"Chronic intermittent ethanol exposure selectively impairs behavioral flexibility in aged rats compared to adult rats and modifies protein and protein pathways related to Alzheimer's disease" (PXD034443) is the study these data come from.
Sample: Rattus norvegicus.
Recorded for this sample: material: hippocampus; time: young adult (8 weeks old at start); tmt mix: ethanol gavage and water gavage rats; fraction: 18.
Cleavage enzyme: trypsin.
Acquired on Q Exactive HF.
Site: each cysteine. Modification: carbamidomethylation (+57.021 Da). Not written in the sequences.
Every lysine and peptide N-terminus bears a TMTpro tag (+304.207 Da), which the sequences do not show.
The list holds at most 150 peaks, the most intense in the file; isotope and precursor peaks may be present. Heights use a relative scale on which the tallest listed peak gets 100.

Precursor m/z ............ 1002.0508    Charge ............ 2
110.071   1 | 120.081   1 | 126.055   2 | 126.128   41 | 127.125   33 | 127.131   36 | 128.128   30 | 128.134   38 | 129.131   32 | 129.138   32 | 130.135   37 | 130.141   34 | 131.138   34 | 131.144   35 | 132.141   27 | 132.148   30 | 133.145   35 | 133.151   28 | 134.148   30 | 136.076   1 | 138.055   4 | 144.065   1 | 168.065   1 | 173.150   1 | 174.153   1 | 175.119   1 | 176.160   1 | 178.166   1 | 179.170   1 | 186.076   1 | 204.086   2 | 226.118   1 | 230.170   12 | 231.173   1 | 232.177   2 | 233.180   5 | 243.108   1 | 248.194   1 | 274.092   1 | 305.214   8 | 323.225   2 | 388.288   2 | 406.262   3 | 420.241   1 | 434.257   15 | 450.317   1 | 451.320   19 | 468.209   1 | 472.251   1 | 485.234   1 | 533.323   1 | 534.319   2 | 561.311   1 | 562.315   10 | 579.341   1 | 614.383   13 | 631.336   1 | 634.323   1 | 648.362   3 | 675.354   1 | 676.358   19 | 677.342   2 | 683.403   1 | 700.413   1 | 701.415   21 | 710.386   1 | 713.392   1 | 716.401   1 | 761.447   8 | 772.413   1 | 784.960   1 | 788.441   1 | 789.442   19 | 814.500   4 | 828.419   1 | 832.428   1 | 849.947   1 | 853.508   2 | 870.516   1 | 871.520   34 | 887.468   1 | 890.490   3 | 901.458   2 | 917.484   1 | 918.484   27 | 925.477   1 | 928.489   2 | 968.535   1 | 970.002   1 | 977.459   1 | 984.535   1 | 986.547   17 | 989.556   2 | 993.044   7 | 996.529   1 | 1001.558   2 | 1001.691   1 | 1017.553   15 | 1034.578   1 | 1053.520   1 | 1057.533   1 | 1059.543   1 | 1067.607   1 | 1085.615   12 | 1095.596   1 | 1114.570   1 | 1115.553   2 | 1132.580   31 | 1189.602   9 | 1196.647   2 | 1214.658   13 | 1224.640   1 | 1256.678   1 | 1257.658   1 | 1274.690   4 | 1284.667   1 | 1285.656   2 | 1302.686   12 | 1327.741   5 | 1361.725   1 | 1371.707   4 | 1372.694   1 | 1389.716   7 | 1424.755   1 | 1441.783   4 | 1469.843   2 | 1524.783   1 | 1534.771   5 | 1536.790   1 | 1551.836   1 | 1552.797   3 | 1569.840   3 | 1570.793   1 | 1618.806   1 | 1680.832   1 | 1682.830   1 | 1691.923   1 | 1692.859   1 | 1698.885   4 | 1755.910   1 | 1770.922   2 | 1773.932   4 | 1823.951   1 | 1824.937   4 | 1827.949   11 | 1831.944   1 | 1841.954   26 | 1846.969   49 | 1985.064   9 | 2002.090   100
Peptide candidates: {"EQNIEVDGLSYK": "firm"}
PTMs: only the fixed ones; Chemical formula: C76[13C]14H145N17[15N]4O29; Calculated monoisotopic mass: 2002.0868 Da; Error: +0.1 ppm; Intensity explained: 75%; Bonds covered: 11 of 11; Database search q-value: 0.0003; From protein: Netrin receptor DCC (Dcc, Q63155); Position in protein: 573-584; Taxon: Rattus norvegicus; Measured neutral mass: 2002.087 Da; Residues the ladder does not order: none
Marked peaks: 126.128: reporter ion; 127.125: reporter ion; 127.131: reporter ion; 128.128: reporter ion; 128.134: reporter ion; 129.131: reporter ion; 129.138: reporter ion; 130.135: reporter ion; 130.141: reporter ion; 131.138: reporter ion; 131.144: reporter ion; 132.141: reporter ion; 132.148: reporter ion; 133.145: reporter ion; 133.151: reporter ion; 134.148: reporter ion; 136.076: imm Y; 243.108: internal QN; 305.214: whole tag; 406.262: a1; 434.257: b1; 451.320: y1; 485.234: internal QNIE; 534.319: a2; 562.315: b2; 614.383: y2; 648.362: a3; 676.358: b3; 683.403: y3-H2O; 701.415: y3; 761.447: a4; 772.413: b4-NH3; 789.442: b4; 814.500: y4; 853.508: y5-H2O; 871.520: y5; 890.490: a5; 901.458: b5-NH3; 918.484: b5; 968.535: y6-H2O; 986.547: y6; 989.556: a6; 993.044: precursor-H2O++; 1017.553: b6; 1067.607: y7-H2O; 1085.615: y7; 1114.570: b7-H2O; 1115.553: b7-NH3; 1132.580: b7; 1189.602: b8; 1196.647: y8-H2O; 1214.658: y8; 1274.690: a9; 1284.667: b9-H2O; 1285.656: b9-NH3; 1302.686: b9; 1327.741: y9; 1361.725: a10; 1371.707: b10-H2O; 1389.716: b10; 1424.755: y10-NH3; 1441.783: y10; 1534.771: b11-H2O; 1551.836: y11-H2O; 1569.840: y11